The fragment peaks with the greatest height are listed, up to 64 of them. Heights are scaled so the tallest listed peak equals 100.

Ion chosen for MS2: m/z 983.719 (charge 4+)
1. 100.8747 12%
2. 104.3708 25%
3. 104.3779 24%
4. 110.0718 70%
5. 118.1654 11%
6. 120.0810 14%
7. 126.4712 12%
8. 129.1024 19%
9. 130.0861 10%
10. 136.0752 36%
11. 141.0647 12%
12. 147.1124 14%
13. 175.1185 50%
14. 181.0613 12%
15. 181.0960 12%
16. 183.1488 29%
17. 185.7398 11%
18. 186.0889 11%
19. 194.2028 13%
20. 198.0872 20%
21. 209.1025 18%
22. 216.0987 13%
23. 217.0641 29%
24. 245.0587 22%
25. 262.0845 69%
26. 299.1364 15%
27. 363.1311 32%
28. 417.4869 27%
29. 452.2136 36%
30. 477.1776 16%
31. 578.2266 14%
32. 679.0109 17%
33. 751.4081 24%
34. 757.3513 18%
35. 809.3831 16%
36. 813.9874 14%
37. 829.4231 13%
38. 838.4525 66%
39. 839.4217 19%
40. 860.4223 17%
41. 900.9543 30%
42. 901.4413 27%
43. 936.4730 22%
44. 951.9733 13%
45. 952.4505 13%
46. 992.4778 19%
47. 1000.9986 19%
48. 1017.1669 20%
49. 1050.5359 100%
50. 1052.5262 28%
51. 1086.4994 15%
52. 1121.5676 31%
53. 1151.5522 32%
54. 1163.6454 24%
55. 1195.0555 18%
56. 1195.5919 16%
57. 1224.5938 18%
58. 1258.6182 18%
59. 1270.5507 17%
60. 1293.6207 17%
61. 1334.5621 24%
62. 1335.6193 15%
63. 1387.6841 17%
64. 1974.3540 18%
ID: M(ox)NTNTPAHPPEGAPLSEATQAALASAEHAPDSPGATHIR
How sure: 90%
Lower-ranked matches: -
Elemental formula: C165H259N51O59S
Intensity explained: 50%
Bonds covered: 16 of 38
Organism: Bordetella bronchiseptica
What each peak is: 110.07: imm(H) | 175.12: y1 | 198.09: b2-CH4SO | 209.10: int AH | 216.10: int NT | 245.06: b2-NH3 | 262.08: b2 | 299.14: b3-CH4SO | 363.13: b3 | 452.21: int PPEGA | 477.18: b4 | 578.23: b5 | 751.41: y7 | 838.45: y8 | 900.95: y18^2 | 936.47: y19^2 | 952.45: y29^3 | 1017.17: y31^3 | 1050.54: y10 | 1121.57: y11 | 1258.62: y12 | 1334.56: b13 | 1387.68: y13

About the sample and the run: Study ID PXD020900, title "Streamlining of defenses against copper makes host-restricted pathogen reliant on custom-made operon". The sample was taken from Bordetella bronchiseptica. Sample conditions: material: cells; medium: Stainer-Scholte medium. The peptides come from proteins digested with trypsin. The peptides were measured on Q Exactive.